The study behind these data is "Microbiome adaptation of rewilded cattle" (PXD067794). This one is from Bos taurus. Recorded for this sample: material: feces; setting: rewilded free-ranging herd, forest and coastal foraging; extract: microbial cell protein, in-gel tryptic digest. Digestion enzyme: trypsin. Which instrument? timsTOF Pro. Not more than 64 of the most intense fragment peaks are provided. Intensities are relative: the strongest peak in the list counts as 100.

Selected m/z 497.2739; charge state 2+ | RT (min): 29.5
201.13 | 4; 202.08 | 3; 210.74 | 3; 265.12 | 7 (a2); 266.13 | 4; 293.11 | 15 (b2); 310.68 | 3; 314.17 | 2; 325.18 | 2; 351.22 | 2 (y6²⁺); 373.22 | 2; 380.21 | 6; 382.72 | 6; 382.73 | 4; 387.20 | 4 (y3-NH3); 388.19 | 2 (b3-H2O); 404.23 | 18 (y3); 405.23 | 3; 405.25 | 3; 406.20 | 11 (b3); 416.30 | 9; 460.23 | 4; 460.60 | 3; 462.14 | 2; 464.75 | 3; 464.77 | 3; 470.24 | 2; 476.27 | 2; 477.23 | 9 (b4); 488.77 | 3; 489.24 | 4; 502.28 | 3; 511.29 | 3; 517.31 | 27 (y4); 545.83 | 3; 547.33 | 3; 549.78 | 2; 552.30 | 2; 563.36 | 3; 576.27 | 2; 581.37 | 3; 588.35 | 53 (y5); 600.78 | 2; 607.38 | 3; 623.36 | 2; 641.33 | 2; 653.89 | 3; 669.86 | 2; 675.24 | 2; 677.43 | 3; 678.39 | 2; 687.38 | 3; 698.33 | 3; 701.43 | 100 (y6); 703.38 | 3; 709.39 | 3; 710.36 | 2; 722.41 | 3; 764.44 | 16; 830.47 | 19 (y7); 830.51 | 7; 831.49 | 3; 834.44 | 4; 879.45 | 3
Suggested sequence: YQ[+0.9840]LAITQR
Certainty: very high
Mods: deamidation on Q2; Intensity explained: 60%; Bond coverage: 5 of 7; Observed mass: 992.533 Da; Residues whose order the peaks leave open: T6-R8